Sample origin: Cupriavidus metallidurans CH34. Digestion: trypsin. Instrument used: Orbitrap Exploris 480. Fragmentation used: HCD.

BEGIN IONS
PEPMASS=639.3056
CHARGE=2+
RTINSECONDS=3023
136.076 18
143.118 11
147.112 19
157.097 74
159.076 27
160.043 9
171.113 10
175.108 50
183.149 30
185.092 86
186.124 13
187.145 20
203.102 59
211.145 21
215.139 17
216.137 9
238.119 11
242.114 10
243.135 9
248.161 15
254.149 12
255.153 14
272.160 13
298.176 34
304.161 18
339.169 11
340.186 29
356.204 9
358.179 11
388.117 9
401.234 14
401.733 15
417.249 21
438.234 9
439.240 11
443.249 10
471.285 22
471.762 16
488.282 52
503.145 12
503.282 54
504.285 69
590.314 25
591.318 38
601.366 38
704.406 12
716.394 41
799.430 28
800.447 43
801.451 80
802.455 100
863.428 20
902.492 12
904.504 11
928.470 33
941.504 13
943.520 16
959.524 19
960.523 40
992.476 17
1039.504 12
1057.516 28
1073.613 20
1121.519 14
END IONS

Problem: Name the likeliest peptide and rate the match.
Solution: GVEEM[Oxidation]DLALER
Probability correct: 0.99

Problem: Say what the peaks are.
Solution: b2 = 157.097, y4 = 488.282, y6 = 716.394, y5 = 601.366, y8-CH4SO = 928.470, y7-CH4SO = 799.430, y9-CH4SO = 1057.516, y3 = 417.249, y7 = 863.428, y2 = 304.161, y8 = 992.476, y9 = 1121.519

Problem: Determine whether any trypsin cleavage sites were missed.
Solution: None were missed.

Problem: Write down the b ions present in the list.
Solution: b2.

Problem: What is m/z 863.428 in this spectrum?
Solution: m/z: 863.428 | Ion: y7 | Description: the last 7 residues (MDLALER), charge 1+

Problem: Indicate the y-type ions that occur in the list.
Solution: y2, y3, y4, y5, y6, y7, y8 and y9.